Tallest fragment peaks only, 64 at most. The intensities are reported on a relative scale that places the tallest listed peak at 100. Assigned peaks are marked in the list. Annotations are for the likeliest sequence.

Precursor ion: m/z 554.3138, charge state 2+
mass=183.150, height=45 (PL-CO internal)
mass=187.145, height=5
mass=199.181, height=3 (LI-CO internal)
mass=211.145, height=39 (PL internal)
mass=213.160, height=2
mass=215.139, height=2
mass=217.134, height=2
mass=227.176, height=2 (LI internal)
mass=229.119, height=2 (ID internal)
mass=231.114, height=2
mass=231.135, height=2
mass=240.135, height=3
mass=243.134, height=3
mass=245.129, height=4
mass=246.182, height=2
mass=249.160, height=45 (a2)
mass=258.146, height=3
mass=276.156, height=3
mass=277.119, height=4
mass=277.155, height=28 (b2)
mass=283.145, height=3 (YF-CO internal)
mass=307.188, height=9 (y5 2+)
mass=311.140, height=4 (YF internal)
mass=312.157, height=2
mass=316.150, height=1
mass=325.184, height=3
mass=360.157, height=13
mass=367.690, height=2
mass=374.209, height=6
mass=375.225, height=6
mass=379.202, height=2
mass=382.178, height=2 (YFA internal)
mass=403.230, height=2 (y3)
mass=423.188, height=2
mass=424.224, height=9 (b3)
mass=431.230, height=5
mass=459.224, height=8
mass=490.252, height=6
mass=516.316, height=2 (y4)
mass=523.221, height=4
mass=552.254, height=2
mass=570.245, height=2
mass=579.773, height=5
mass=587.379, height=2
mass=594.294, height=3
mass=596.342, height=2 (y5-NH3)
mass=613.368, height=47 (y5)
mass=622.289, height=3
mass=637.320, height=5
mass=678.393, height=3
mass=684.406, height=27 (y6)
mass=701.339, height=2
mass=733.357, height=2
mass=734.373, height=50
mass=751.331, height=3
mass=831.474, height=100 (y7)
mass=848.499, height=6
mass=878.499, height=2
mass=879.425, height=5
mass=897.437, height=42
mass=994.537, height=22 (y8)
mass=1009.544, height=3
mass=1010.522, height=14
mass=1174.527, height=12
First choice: IYFAPLIDR - very high, 99%
PTMs: none
Share of listed intensity explained: 60%
Protein: E3 ubiquitin-protein ligase TOM1 (TOM1, Q03280)
Protein positions: 2449-2457
Taxon: Saccharomyces cerevisiae
Neutral mass: 1106.613 Da

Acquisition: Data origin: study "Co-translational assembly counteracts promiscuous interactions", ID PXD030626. Organism(s): Saccharomyces cerevisiae. Recorded for this sample: material: affinity pull-down eluate. Proteins were digested with trypsin. These spectra were measured on Orbitrap Fusion Lumos. Note that fragments of known charge are reported as if singly charged.